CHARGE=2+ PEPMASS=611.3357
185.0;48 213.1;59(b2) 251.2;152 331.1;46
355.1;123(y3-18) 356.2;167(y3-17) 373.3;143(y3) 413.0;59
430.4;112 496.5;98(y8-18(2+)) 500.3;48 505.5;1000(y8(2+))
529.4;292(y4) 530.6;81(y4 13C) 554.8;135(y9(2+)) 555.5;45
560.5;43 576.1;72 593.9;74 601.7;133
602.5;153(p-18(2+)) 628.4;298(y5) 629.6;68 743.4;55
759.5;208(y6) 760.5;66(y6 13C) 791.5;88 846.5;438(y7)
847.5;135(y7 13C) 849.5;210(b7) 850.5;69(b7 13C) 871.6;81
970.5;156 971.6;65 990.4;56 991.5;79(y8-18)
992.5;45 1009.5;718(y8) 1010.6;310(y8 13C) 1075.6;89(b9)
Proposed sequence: LVYSMVRPEK - 0.99
Modified residues: none; Elemental formula: C55H92N14O15S; Calculated mass: 1220.6587 Da; Error: -1.5 ppm; Observed mass: 1220.657 Da; Residues whose order the peaks leave open: P8-E9

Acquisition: Material from Oryza sativa was analysed. The peptides come from proteins digested with trypsin. Note that the instrument was LTQ Orbitrap. Fragment m/z values are accurate only to about 0.5.